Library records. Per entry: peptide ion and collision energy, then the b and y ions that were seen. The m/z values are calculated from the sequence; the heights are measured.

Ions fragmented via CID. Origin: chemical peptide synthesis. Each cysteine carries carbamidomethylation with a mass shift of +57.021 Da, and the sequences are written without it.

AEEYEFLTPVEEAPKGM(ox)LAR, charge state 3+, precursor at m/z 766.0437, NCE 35
330.130=8 b_3
430.245=3 y_8++
493.193=5 b_4
494.766=3 y_9++
506.276=1 y_4
559.287=1 y_10++
563.297=1 y_5
608.821=2 y_11++
622.235=18 b_5
657.348=50 y_12++
691.392=1 y_6
707.872=100 y_13++
788.445=3 y_7
837.948=71 y_15++
859.482=2 y_8
882.388=27 b_7
902.469=45 y_16++
983.436=24 b_8
1048.522=24 y_18++
1061.506=1 b_19++

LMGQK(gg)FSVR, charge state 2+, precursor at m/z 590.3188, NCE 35
175.119=7 y_1
245.132=12 b_2
274.187=5 y_2
302.153=2 b_3
361.219=28 y_3
375.716=5 y_5++
410.213=3 b_6++
430.212=9 b_4
439.746=11 y_6++
453.729=1 b_7++
468.257=100 y_7++
503.263=3 b_8++
508.288=51 y_4
533.777=80 y_8++
672.350=21 b_5
750.426=35 y_5
819.418=13 b_6
878.484=7 y_6
906.450=5 b_7
935.506=80 y_7
1005.519=17 b_8
1066.546=2 y_8

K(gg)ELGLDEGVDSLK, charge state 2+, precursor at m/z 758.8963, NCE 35
260.197=4 y_2
309.676=1 y_6++
347.229=13 y_3
372.188=25 b_2
374.198=3 y_7++
385.706=6 b_6++
431.711=5 y_8++
450.227=3 b_7++
462.256=23 y_4
485.272=45 b_3
488.253=8 y_9++
516.764=10 y_10++
528.272=3 b_9++
542.293=11 b_4
561.324=5 y_5
573.306=4 y_11++
585.786=3 b_10++
618.346=24 y_6
629.302=11 b_11++
637.827=14 y_12++
655.377=29 b_5
747.388=29 y_7
770.404=14 b_6
862.415=49 y_8
899.447=14 b_7
956.468=2 b_8
975.499=17 y_9
1032.521=81 y_10
1055.537=12 b_9
1145.605=100 y_11
1170.564=18 b_10
1257.596=7 b_11
1274.647=8 y_12
1370.680=10 b_12

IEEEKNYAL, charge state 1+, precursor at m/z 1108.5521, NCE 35
372.177=3 b_3
480.245=1 y_4
501.219=16 b_4
608.340=13 y_5
629.314=18 b_5
737.383=15 y_6
743.357=32 b_6
866.425=13 y_7
906.420=90 b_7
977.457=100 b_8
995.468=6 y_8

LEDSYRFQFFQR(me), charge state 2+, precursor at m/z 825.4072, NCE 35
317.193=1 y_2
464.262=3 y_3
521.783=1 y_7++
603.314=5 y_8++
608.256=1 b_5
611.330=6 y_4
646.830=100 y_9++
704.344=53 y_10++
731.344=1 b_11++
739.389=7 y_5
764.357=5 b_6
886.457=10 y_6
1039.484=6 b_8
1186.553=5 b_9
1333.621=7 b_10
1461.680=10 b_11

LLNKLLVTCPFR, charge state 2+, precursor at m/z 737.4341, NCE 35
227.175=3 b_2
322.187=1 y_2
341.218=6 b_3
419.240=14 y_3
446.739=2 y_7++
448.302=2 b_8++
469.313=23 b_4
503.281=2 y_8++
528.318=3 b_9++
567.329=10 y_9++
576.844=1 b_10++
579.271=25 y_4
582.397=39 b_5
624.350=36 y_10++
650.378=4 b_11++
680.318=82 y_5
695.481=38 b_6
779.387=60 y_6
794.550=32 b_7
892.471=100 y_7
895.598=16 b_8
1005.555=81 y_8
1055.628=11 b_9
1133.650=8 y_9
1247.693=5 y_10
1299.749=4 b_11

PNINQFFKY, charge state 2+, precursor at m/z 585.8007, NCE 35
182.081=11 y_1
212.103=43 b_2
310.176=55 y_2
325.187=21 b_3
423.711=3 y_6++
439.230=22 b_4
457.245=34 y_3
480.253=1 y_7++
495.264=10 b_8++
537.274=10 y_8++
567.289=44 b_5
604.313=28 y_4
714.357=36 b_6
732.372=13 y_5
846.414=58 y_6
861.425=100 b_7
959.499=51 y_7
989.520=31 b_8
1073.542=19 y_8